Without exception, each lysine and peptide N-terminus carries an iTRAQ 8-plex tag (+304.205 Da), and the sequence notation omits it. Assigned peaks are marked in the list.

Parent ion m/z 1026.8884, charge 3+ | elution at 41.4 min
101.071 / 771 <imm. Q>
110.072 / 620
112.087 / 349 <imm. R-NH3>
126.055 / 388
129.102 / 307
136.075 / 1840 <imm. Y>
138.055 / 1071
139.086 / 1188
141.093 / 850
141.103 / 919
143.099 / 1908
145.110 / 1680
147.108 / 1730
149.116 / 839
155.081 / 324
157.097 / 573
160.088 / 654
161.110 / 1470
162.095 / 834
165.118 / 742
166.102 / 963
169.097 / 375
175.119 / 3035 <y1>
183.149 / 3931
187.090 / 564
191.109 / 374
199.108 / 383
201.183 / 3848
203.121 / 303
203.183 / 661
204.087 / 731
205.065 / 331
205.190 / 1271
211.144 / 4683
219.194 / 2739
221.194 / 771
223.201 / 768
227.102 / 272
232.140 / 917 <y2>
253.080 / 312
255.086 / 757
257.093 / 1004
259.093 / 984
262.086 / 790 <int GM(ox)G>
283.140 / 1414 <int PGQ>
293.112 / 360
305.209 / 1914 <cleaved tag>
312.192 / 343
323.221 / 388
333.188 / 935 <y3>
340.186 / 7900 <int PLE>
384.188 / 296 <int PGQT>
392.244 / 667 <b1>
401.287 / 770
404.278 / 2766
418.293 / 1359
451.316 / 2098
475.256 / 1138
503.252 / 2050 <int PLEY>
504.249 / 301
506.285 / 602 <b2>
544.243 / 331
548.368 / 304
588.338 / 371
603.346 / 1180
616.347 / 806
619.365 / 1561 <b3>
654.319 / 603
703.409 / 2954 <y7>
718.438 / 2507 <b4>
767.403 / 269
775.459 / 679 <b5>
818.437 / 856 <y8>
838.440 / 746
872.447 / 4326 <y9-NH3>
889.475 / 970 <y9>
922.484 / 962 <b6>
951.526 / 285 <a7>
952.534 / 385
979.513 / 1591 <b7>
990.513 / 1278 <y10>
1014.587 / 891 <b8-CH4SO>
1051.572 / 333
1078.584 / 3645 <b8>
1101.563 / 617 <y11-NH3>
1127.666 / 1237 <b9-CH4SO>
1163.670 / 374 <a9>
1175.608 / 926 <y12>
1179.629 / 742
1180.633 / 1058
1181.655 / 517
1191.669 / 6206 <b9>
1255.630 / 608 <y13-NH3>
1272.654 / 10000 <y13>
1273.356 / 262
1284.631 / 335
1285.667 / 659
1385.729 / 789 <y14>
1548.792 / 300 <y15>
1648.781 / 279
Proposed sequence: SNLVGM(ox)GVIPLEYLPGQTADSLGLTGR (prob. 99%)
Modifications: oxidation on M6; Molecular formula: C128[13C]7H224N35[15N]O43S; Precursor mass error: +1.9 ppm; Matched intensity: 52%; Backbone bonds with an ion: 20 of 26; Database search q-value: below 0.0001; From protein: Cytoplasmic aconitate hydratase (A0A3Q1G6C3); Location: 810-836; Residues whose order the peaks leave open: P10-E12, G16-Q17, S21-L24

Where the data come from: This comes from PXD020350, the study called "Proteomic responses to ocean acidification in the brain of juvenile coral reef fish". The biological material was derived from Acanthochromis polyacanthus. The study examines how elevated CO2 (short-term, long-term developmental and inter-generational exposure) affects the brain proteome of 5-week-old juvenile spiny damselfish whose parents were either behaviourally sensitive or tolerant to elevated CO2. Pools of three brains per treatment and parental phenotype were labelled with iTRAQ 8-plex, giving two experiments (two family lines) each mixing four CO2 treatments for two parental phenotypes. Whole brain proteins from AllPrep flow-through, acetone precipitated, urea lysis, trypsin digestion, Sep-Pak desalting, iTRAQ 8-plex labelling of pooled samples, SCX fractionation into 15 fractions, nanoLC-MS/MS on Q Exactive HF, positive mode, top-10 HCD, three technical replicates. Experimental condition: material: whole brain; time: juvenile, 5 weeks old; extract: protein, tryptic peptides, SCX fractionated; mixed channels: control and elevated CO2 (short-term, long-term, inter-generational) for sensitive and tolerant parental phenotypes. Proteins were digested with trypsin. Recorded on Q Exactive HF.